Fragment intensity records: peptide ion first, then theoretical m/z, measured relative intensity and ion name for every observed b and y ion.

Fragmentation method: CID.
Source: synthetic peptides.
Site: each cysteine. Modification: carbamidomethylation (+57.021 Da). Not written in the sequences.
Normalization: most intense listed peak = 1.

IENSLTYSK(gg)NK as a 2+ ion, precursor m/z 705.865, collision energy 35
243.134 0.06 b2
261.156 0.05 y2
357.177 0.07 b3
427.722 0.02 y6^2+
444.209 0.09 b4
484.264 0.02 y7^2+
503.294 0.13 y3
527.780 0.04 y8^2+
557.293 0.12 b5
575.791 0.09 b9^2+
584.801 0.29 y9^2+
590.326 0.43 y4
632.812 0.03 b10^2+
649.323 0.38 y10^2+
658.341 0.07 b6
753.389 0.47 y5
821.404 0.04 b7
854.437 1.00 y6
908.436 0.02 b8
967.521 0.21 y7
1054.553 0.14 y8
1150.574 0.09 b9
1168.596 0.16 y9
1264.617 0.05 b10

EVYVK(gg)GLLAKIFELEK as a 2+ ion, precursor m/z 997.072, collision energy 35
389.239 0.12 y3
392.182 0.11 b3
491.250 0.06 b4
508.792 0.02 b8^2+
518.282 0.11 y4
545.829 0.01 y9^2+
630.882 0.04 y11^2+
665.350 0.27 y5
733.388 0.12 b5
738.435 0.02 b12^2+
751.951 0.39 y12^2+
778.435 0.24 y6
790.409 0.03 b6
801.485 0.50 y13^2+
802.956 0.04 b13^2+
859.498 0.11 b14^2+
883.017 0.35 y14^2+
903.493 0.08 b7
906.529 0.32 y7
924.019 0.05 b15^2+
932.551 0.09 y15^2+
977.567 0.39 y8
1016.578 0.07 b8
1087.615 0.12 b9
1090.651 0.38 y9
1203.735 0.13 y10
1215.710 0.05 b10
1260.756 1.00 y11
1328.794 0.13 b11
1475.862 0.09 b12
1502.894 0.27 y12
1601.963 0.04 y13
1604.905 0.12 b13
1717.989 0.09 b14
1765.026 0.01 y14
1847.031 0.04 b15

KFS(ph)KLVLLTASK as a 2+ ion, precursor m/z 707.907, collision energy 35
234.145 0.22 y2
276.171 0.35 b2
305.182 0.18 y3
316.703 0.05 y6^2+
366.237 0.05 y7^2+
392.212 0.03 b6^2+
406.230 0.68 y4
443.169 0.05 b3
505.296 0.09 b8^2+
519.314 0.61 y5
570.325 0.10 y10^2+
571.264 0.27 b4
591.338 0.11 b10^2+
632.398 1.00 y6
634.854 0.19 b11^2+
643.860 0.43 y11^2+
684.348 0.20 b5
731.466 0.59 y7
783.416 0.29 b6
844.550 0.61 y8
896.500 0.28 b7
972.645 0.59 y9
1009.585 0.46 b8
1110.632 0.10 b9
1139.644 0.15 y10
1181.669 0.10 b10
1268.701 0.13 b11
1286.712 0.12 y11

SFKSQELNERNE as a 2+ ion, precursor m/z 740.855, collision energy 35
235.108 0.01 b2
262.103 0.03 y2
363.203 0.09 b3
387.691 0.01 y6^2+
410.714 0.01 b7^2+
418.204 0.19 y3
450.235 0.10 b4
452.212 0.01 y7^2+
467.735 0.03 b8^2+
516.241 0.03 y8^2+
532.256 0.01 b9^2+
547.247 0.21 y4
559.757 0.09 y9^2+
578.293 0.12 b5
610.307 0.19 b10^2+
623.805 0.97 y10^2+
661.290 0.41 y5
667.328 0.94 b11^2+
697.339 0.28 y11^2+
707.336 0.19 b6
774.374 0.37 y6
820.420 0.15 b7
903.417 0.31 y7
934.463 0.10 b8
1031.475 0.31 y8
1063.505 0.13 b9
1118.507 1.00 y9
1219.607 0.04 b10
1246.602 0.06 y10
1333.650 0.04 b11

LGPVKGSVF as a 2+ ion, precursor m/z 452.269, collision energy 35
166.086 0.15 y1
171.113 0.02 b2
265.155 0.02 y2
268.166 0.01 b3
269.155 0.02 y5^2+
367.234 1.00 b4
369.729 0.01 b8^2+
395.727 0.03 y8^2+
409.208 0.02 y4
495.329 0.02 b5
537.303 0.03 y5
639.382 0.01 b7
733.424 0.07 y7
738.451 0.24 b8
790.446 0.05 y8

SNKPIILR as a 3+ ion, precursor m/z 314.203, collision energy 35
144.605 0.03 y2^2+
175.119 0.13 y1
201.147 0.23 y3^2+
202.082 0.12 b2
214.119 0.01 b4^2+
257.689 0.26 y4^2+
270.661 0.24 b5^2+
288.203 1.00 y2
306.216 0.15 y5^2+
327.203 0.20 b6^2+
330.177 0.03 b3
370.263 0.33 y6^2+
383.745 0.03 b7^2+
401.287 0.74 y3
427.230 0.19 b4
514.371 0.03 y4
540.314 0.32 b5
611.424 0.02 y5

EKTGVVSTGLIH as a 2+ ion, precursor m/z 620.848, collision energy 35
258.145 0.18 b2
269.161 0.09 y2
359.193 0.13 b3
382.245 0.04 y3
401.719 0.01 b8^2+
416.214 0.03 b4
430.230 0.01 b9^2+
439.266 0.21 y4
441.756 0.04 y9^2+
486.772 0.06 b10^2+
492.280 0.04 y10^2+
515.282 0.19 b5
540.314 0.30 y5
543.314 0.07 b11^2+
556.327 0.24 y11^2+
614.351 0.13 b6
627.346 0.42 y6
701.383 0.07 b7
726.414 1.00 y7
802.430 0.09 b8
825.483 0.12 y8
882.504 0.43 y9
972.536 0.09 b10
983.552 0.85 y10
1085.620 0.48 b11

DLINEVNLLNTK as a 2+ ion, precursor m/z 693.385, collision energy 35
229.118 0.14 b2
248.160 0.14 y2
342.202 0.19 b3
362.203 0.84 y3
456.245 0.08 b4
475.287 0.38 y4
522.788 0.05 y9^2+
579.330 0.49 y10^2+
585.288 0.41 b5
588.372 0.22 y5
635.872 0.38 y11^2+
684.356 0.51 b6
702.414 0.62 y6
798.399 0.11 b7
801.483 0.62 y7
911.483 0.30 b8
930.525 0.30 y8
1024.567 0.84 b9
1044.568 1.00 y9
1138.610 0.16 b10
1157.652 0.11 y10
1239.658 0.05 b11